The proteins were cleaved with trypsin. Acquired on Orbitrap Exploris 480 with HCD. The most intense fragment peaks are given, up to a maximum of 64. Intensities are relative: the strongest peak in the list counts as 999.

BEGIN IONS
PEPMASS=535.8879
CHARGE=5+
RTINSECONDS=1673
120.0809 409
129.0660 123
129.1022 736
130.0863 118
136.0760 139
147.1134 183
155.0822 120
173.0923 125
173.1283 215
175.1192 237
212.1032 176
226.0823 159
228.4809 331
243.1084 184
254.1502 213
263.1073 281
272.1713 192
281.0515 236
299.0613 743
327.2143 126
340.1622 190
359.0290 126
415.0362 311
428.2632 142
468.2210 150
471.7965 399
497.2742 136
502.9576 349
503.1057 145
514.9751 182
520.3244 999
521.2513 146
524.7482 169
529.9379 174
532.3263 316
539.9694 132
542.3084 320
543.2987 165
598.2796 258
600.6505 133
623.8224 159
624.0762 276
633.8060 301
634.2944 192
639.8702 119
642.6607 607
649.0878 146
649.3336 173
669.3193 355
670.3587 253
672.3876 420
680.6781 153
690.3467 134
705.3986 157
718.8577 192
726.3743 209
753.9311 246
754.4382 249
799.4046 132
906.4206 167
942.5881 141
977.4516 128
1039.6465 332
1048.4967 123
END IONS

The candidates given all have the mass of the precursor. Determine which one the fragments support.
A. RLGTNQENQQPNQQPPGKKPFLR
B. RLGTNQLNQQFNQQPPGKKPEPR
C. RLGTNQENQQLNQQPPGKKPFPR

Answer: A
Matching the b and y ions to the spectrum gives 16 for A, 6 for B and 10 for C.

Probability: 0.99
Fragment ions: 120.0809 -> Imm-F, 175.1192 -> y1, 327.2143 -> b3, 340.1622 -> int(QPN), 428.2632 -> b4, 468.2210 -> int(NQQP), 471.7965 -> y8++, 502.9576 -> y13+++, 520.3244 -> y9++, 521.2513 -> b9++, 532.3263 -> y4, 542.3084 -> b5, 633.8060 -> b11++, 639.8702 -> y11-NH3++, 670.3587 -> b6, 705.3986 -> y12++, 753.9311 -> y13++, 754.4382 -> y13++ isotope, 799.4046 -> b7, 942.5881 -> y8, 1039.6465 -> y9